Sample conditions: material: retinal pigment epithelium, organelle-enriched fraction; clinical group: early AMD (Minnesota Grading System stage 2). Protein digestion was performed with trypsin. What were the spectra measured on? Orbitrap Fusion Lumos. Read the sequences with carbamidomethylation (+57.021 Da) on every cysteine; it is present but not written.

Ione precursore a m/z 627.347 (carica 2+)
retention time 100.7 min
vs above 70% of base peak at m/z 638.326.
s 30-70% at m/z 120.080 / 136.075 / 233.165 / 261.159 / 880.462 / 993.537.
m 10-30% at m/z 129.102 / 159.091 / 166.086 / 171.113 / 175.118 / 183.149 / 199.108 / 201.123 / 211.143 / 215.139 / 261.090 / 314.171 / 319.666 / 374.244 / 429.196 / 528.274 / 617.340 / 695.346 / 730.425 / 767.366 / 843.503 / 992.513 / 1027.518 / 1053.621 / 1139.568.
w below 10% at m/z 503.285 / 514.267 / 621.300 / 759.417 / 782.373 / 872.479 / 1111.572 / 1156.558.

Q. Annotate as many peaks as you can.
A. imm(F) at 120.08, y1 at 175.12, a2 at 233.17, b2 at 261.16, y6++ at 319.67, b3 at 374.24, internal FLLE at 503.29, y6-NH3 at 621.30, y6 at 638.33, y7 at 767.37, y8 at 880.46, y9 at 993.54

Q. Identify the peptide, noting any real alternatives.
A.
* LFLLEPPGPDR 99%